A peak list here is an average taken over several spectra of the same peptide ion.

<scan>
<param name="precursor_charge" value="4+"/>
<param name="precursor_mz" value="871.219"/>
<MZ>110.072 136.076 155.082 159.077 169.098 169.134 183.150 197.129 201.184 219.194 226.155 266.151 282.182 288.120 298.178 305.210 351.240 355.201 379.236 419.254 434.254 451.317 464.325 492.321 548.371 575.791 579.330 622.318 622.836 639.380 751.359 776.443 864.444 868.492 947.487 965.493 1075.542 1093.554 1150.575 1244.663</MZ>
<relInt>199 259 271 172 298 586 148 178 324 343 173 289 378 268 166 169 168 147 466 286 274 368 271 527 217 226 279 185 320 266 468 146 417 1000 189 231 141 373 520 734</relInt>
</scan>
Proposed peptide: [+304.2054]-EGMELTQGPVTGELPPALLPIEEHGMK[+304.2054]
Probability: 0.90
Molecular formula: C140[13C]14H253N37[15N]2O47S2
Ions assigned:
451.317: y(1)
639.380: y(3)
776.443: y(4)
1244.663: y(8)
622.836: y(8)^2+
868.492: y(13)^2+
579.330: y(13)^3+
434.254: b(1)
622.318: b(3)
751.359: b(4)
864.444: b(5)
965.493: b(6)
1093.554: b(7)
1150.575: b(8)
947.487: b(6)-H2O
1075.542: b(7)-H2O
155.082: int(GP)
159.077: int(TG)
169.098: int(PA)
169.134: int(PV-CO)
197.129: int(PV)
266.151: int(PPA)
282.182: int(PAL)
288.120: int(TGE)
298.178: int(PVT)
355.201: int(GPVT)
379.236: int(LPPA)
492.321: int(PPALL)
110.072: imm(H)
305.210: whole tag

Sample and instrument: Sample origin: Escherichia coli. Peptide fragmentation: HCD.